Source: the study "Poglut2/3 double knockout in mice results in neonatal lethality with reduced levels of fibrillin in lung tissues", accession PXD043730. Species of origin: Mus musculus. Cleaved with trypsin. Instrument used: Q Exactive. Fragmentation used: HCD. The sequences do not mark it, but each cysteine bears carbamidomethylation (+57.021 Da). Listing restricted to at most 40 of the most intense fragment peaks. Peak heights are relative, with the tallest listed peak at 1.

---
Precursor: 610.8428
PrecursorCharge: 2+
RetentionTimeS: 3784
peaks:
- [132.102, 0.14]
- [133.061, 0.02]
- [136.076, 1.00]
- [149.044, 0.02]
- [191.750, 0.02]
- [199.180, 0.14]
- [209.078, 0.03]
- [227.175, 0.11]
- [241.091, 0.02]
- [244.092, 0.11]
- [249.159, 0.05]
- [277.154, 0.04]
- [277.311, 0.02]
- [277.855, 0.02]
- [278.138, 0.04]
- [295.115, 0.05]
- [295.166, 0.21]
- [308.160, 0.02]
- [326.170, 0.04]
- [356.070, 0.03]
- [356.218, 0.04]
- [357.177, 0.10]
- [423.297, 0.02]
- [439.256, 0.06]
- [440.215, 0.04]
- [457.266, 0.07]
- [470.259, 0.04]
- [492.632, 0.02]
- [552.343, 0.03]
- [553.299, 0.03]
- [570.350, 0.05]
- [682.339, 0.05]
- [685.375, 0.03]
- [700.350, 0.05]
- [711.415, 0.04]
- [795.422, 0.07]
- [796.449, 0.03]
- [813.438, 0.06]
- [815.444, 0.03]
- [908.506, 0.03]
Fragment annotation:
y1 132.102
y2 295.166
b2 227.175
b3 356.218
b4 457.266
b5 570.350
b6 685.375
b7 813.438
y2-H2O 277.154
b4-H2O 439.256
b5-H2O 552.343
b7-H2O 795.422
b8-H2O 908.506
a2 199.180
int. DQ 244.092
int. IDQ 357.177
int. IDQL 470.259
imm. Y 136.076
Candidate: LLETIDQLYL - firm, 99%
Modified residues: none
Elemental formula: C57H93N11O18
Error: +0.9 ppm
Share of listed intensity explained: 76%
Measured neutral mass: 1219.671 Da
Peptide ends: one end was not made by the enzyme